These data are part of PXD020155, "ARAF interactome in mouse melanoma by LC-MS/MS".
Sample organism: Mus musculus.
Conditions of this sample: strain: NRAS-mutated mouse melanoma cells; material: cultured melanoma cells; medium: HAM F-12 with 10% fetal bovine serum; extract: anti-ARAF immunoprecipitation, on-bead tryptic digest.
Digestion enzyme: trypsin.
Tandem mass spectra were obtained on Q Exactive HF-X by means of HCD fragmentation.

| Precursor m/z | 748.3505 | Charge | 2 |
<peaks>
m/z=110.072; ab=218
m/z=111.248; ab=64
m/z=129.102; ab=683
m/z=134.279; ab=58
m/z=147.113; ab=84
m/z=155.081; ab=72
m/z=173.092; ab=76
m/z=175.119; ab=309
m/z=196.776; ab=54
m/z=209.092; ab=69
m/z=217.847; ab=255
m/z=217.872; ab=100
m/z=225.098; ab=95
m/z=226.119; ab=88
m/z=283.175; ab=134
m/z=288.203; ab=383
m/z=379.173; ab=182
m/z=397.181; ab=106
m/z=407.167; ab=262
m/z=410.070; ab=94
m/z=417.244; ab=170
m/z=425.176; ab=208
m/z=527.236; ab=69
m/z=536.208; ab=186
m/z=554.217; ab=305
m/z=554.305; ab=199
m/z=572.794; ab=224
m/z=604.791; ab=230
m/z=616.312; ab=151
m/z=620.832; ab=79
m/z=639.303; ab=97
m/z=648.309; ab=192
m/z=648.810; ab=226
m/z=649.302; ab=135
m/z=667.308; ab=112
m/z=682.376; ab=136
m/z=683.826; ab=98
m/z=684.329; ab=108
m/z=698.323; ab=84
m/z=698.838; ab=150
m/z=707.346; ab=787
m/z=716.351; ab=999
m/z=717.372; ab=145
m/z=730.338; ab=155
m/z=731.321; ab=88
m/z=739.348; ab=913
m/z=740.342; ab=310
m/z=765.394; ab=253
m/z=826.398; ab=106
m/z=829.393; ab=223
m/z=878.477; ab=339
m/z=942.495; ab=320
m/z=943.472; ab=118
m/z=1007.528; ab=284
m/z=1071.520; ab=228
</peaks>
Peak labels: 110.072 Imm-H | 173.092 a2+ | 175.119 y1+ | 225.098 internal SH | 288.203 y2+ | 397.181 a4+ | 407.167 b4-H2O+ | 417.244 y3+ | 425.176 b4+ | 536.208 b5-H2O+ | 554.217 b5+ | 554.305 y4+ | 572.794 y9-CH4SO++ | 604.791 y9++ | 616.312 y10-CH4SO++ | 639.303 y10-H2O++ | 648.309 y10++ | 648.810 y10++ isotope | 649.302 b6-H2O+ | 667.308 b6+ | 683.826 y11++ | 684.329 y11++ isotope | 716.351 precursor-CH4SO++ | 739.348 precursor-H2O++ | 765.394 y6-CH4SO+ | 829.393 y6+ | 878.477 y7-CH4SO+ | 1007.528 y8-CH4SO+ | 1071.520 y8+
Leading candidate: EASHELM[+15.9949]QHELR
ID confidence: 0.99
Lower-ranked matches: none
PTMs: oxidation on M7
Elemental formula: C61H98N20O22S
Precursor error: -1.4 ppm
Share of listed intensity explained: 62%
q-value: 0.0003
Protein's organism: Mus musculus
Order not fixed by the main ion series: M7-Q8